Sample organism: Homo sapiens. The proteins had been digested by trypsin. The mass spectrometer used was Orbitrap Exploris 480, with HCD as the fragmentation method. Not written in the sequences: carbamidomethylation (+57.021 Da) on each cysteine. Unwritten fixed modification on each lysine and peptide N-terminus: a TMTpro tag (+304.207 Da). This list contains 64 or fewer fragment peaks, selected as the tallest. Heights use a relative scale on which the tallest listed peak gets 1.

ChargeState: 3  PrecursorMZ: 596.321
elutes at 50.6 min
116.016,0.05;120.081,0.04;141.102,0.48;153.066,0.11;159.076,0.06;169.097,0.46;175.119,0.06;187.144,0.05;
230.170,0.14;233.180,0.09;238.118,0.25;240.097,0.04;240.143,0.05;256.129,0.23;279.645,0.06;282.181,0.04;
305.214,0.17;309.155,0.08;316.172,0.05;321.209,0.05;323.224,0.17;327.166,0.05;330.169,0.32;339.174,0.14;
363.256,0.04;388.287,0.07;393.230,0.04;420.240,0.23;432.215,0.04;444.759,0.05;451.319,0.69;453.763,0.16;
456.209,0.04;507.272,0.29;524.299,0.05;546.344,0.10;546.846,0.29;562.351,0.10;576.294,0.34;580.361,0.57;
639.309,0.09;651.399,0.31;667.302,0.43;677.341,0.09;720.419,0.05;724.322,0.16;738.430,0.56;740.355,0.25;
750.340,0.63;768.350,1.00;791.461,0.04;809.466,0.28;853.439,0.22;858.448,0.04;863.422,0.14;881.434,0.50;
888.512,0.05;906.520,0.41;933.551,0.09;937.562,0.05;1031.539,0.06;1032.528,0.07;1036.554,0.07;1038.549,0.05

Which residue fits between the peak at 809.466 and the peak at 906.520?
The distance between the peaks is 97.054, which fits the residue mass of proline (P), 97.053.

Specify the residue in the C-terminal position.
The residue is lysine (K).

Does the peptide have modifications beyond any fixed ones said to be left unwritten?
No reportable modification.

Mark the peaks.
internal PA-CO 141.102, internal AS 159.076, internal PA 169.097, internal PAS-H2O 238.118, internal PAS 256.129, internal LPA 282.181, whole tag 305.214, internal PASA 327.166, b1 420.240, y6-H2O++ 444.759, y1 451.319, y6++ 453.763, internal PASAE 456.209, b2 507.272, y2-H2O 562.351, y2 580.361, a3 639.309, y3 651.399, b3 667.302, y4-H2O 720.419, y4 738.430, a4 740.355, b4-H2O 750.340, b4 768.350, y5-H2O 791.461, y5 809.466, a5 853.439, b5-H2O 863.422, b5 881.434, y6-H2O 888.512, y6 906.520

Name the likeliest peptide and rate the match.
DSCTLPASAEK (prob. 0.99)

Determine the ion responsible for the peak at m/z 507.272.
At m/z 507.272 the ion is b2, which denotes the first 2 residues (DS), charge 1+.

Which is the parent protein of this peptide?
Complement component C7 (C7, P10643), residues 761 to 771.

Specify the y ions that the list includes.
y1, y2, y3, y4, y5 and y6.

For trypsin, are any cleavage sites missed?
None.